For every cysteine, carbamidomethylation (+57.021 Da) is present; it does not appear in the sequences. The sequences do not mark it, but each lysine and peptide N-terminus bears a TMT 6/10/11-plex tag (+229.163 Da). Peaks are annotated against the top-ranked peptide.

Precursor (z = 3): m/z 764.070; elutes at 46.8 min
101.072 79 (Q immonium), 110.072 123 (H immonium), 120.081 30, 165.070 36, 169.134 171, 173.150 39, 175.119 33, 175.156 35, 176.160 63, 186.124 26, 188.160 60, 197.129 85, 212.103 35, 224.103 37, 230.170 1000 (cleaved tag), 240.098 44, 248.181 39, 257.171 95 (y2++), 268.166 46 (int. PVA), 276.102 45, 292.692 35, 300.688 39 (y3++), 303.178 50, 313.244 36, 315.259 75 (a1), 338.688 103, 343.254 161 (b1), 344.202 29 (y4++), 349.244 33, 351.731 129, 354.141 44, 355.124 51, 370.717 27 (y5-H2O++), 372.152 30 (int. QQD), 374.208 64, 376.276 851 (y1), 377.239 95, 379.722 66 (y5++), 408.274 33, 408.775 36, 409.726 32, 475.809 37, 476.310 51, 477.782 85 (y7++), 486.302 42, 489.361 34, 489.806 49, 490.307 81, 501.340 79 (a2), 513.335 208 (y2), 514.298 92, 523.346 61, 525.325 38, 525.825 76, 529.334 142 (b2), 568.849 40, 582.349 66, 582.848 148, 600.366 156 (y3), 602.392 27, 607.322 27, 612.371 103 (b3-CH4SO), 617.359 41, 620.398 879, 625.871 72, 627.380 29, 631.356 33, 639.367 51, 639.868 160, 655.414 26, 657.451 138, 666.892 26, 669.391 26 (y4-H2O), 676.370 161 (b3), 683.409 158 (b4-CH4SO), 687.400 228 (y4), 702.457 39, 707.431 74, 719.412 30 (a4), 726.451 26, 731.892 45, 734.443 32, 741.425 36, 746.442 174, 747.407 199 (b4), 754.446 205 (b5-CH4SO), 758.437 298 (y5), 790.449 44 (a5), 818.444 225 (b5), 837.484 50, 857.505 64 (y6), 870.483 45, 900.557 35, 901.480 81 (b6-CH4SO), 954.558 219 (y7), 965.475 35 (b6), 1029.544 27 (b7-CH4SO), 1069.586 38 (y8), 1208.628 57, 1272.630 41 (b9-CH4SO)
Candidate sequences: {"LWM(+15.99)AAM(+15.99)QQDPVASSHK": "good"}
Chemical formula: C94[13C]8H162N24[15N]2O29S2
Calculated mass: 2289.1652 Da
Share of listed intensity explained: 55%
Cleavages seen: 14 of 15
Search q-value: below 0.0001
Protein match: Glutathione S-transferase omega-1 (Gsto1, O09131)
Residues: 200-215
Organism: Mus musculus
Neutral mass: 2289.188 Da
Order not fixed by the main ion series: none

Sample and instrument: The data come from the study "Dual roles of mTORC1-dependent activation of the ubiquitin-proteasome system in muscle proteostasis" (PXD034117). The sample was obtained from Mus musculus. Proteolysis was carried out with trypsin. The instrument in this experiment was Q Exactive HF.